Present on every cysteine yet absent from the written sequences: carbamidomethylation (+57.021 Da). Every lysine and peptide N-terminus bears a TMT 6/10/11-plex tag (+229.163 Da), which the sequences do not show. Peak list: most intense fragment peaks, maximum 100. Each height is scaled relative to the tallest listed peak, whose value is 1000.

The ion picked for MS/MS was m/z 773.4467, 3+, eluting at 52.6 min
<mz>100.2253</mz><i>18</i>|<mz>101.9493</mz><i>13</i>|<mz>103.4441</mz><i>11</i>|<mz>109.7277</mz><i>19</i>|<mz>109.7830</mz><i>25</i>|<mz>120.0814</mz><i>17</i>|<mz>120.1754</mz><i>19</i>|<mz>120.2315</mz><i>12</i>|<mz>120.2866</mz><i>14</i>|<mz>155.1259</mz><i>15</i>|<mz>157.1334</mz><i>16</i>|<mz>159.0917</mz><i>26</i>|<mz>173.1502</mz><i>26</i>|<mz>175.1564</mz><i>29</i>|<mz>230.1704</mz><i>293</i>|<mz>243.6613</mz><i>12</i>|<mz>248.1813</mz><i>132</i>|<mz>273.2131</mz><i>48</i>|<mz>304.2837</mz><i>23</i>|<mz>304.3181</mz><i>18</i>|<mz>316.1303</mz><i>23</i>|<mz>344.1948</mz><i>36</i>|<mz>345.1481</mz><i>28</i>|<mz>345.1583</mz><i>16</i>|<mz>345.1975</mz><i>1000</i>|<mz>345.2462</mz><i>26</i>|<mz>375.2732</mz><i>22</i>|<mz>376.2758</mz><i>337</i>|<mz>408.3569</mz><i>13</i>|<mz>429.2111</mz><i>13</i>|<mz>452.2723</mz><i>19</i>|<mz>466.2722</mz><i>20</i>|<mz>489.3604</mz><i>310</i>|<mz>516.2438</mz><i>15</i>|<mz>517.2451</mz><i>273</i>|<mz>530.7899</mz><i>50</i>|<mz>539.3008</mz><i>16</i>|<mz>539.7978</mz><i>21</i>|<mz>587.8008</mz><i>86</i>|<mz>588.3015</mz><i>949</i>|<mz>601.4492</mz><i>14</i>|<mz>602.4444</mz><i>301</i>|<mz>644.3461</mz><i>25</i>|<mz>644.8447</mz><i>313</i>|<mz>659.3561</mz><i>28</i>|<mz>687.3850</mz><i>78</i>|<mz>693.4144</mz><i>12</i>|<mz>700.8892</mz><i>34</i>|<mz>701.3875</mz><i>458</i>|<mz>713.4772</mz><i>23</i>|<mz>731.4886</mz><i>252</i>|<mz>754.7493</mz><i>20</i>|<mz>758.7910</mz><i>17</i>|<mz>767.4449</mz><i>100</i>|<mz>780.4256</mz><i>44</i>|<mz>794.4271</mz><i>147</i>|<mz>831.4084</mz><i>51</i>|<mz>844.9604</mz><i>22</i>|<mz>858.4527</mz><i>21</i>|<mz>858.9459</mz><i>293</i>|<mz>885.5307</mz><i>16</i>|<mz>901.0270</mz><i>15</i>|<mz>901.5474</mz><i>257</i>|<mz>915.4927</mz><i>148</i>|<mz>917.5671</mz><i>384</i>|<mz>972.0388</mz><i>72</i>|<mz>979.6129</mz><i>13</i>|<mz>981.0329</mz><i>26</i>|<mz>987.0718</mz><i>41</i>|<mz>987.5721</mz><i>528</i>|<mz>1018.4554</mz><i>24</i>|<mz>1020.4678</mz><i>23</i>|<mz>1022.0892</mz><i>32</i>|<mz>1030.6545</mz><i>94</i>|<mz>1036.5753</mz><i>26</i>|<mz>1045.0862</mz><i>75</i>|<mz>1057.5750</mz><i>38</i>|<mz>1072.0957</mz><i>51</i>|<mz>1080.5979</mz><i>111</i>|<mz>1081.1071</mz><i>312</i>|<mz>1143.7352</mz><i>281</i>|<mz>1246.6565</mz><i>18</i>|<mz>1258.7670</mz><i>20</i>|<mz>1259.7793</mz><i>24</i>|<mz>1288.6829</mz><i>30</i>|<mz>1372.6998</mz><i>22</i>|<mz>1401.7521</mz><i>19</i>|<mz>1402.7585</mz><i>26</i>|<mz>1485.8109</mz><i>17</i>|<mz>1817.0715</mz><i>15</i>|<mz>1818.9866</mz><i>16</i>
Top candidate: N(deam)GDGKEDLIWEILK (very high, 99%)
Modifications: deamidation on N1
Calculated monoisotopic mass: 2317.3138 Da
Bond coverage: 11 of 13
Residues the ladder does not order: G2-D3, G4-K5
Matched peaks: [(345.1975, "b1"), (588.3015, "b7++"), (987.5721, "y13++"), (701.3875, "b9++"), (917.5671, "y5"), (376.2758, "y1"), (644.8447, "b8++"), (489.3604, "y2"), (602.4444, "y3"), (230.1704, "cleaved tag"), (858.9459, "b11++"), (1143.7352, "y7"), (517.2451, "b3"), (901.5474, "y11++"), (731.4886, "y4"), (915.4927, "b12++"), (794.4271, "b10++"), (767.4449, "precursor-H2O+++"), (1030.6545, "y6"), (972.0388, "b13++"), (530.7899, "b6++"), (1288.6829, "b8"), (659.3561, "int. DGKE"), (1402.7585, "b9 iso1"), (159.0917, "W immonium"), (1259.7793, "y8 iso1"), (316.1303, "int. WE"), (713.4772, "y4-H2O"), (466.2722, "b5++"), (1258.7670, "y8"), (1401.7521, "b9"), (429.2111, "int. IWE")]

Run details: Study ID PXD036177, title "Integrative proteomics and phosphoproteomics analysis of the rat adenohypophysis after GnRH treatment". Origin (species): Rattus norvegicus. Sample details: material: adenohypophysis; multiplexed conditions: negative control and GnRH (gonadorelin) treated. Proteins were subjected to digestion with trypsin. Spectra from Q Exactive HF, fragmentation method HCD.